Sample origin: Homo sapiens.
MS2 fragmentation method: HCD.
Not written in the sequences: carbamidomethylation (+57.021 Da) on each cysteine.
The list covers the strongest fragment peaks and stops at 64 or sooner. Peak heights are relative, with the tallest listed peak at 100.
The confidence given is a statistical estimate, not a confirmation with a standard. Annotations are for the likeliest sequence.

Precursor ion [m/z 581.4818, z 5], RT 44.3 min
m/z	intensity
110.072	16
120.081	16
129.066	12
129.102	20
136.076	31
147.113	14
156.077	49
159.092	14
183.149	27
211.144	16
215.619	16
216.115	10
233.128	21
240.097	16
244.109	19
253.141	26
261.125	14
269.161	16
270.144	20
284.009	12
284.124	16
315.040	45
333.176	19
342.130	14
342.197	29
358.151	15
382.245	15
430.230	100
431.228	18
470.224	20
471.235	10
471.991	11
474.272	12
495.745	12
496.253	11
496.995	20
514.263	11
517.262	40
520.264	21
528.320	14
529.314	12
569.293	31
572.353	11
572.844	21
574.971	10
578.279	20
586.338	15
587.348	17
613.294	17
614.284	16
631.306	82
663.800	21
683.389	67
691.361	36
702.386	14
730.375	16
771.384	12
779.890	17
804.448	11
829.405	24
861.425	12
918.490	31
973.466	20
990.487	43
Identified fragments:
147.113: y1
333.176: y3
430.230: y4
215.619: y4²⁺
517.262: y5
631.306: y6
730.375: y7
990.487: y9
495.745: y9²⁺
779.890: y14²⁺
520.264: y14³⁺
129.102: y1-H2O
613.294: y6-H2O
614.284: y6-NH3
973.466: y9-NH3
771.384: y14-NH3²⁺
284.124: internal PGE
342.130: internal PED
470.224: internal PEDK
569.293: internal PEDKV
120.081: F immonium
136.076: Y immonium
Best candidate: (carb)-EQVYQFFSCLPEDKVPYVNSPGEK [fairly confident]
Mods: carbamylation on the N-terminus | Molecular formula: C131H191N31O42S | Monoisotopic mass: 2902.3484 Da | Share of listed intensity explained: 42% | Protein's organism: Homo sapiens